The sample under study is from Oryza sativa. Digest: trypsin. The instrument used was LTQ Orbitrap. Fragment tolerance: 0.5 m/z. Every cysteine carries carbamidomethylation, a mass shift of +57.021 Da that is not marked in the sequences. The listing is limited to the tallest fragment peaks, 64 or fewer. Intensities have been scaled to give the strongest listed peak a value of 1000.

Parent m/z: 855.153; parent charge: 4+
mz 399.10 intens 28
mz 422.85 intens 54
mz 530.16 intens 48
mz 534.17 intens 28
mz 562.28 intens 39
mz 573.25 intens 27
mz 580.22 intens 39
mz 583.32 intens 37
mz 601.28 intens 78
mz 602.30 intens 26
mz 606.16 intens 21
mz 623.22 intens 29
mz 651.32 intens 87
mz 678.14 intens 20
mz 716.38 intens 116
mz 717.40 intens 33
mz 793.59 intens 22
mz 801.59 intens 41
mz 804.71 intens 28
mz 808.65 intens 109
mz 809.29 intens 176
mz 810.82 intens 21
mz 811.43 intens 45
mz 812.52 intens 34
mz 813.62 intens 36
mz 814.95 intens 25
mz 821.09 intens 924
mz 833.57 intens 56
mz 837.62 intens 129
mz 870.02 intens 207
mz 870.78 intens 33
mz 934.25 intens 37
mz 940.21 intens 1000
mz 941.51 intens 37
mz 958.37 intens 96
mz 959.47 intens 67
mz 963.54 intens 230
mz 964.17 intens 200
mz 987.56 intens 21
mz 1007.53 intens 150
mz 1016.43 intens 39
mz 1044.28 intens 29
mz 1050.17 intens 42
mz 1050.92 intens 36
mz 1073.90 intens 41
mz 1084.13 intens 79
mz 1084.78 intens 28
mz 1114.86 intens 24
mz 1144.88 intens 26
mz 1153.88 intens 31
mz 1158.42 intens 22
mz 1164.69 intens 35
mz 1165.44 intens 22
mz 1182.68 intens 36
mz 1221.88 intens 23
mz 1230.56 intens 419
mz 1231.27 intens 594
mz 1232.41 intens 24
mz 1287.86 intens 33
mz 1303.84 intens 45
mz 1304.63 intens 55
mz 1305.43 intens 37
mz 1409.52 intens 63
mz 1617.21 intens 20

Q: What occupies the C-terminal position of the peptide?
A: The residue is lysine (K).

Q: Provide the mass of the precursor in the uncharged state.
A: 3416.583 Da, from (m/z − 1.00728) × 4.

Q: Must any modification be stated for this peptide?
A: No, none to report.

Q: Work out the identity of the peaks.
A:
| m/z | ion |
|---|---|
| 940.21 | y25^3 |
| 821.09 | y22^3 |
| 1230.56 | y22^2 or b21^2 |
| 963.54 | y26^3 |
| 870.02 | y16^2 or y23^3 |
| 716.38 | y8 |
| 958.37 | b9 |
| 422.85 | y9^2 |
| 530.16 | b5 |
| 811.43 | b8 |
| 801.59 | y15^2 |
| 562.28 | y6 |
| 583.32 | b6-18 |
| 941.51 | y10-18 |
| 1164.69 | b20^2 |
| 717.40 | y8 13C |
| 399.10 | b4 |
| 573.25 | a6 |

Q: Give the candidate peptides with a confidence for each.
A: APTEMAPLFPGCDYEHWLIVMDKPGGEGATK, confident, 99%

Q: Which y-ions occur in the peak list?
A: y6, y8, y9, y15, y22, y25 and y26.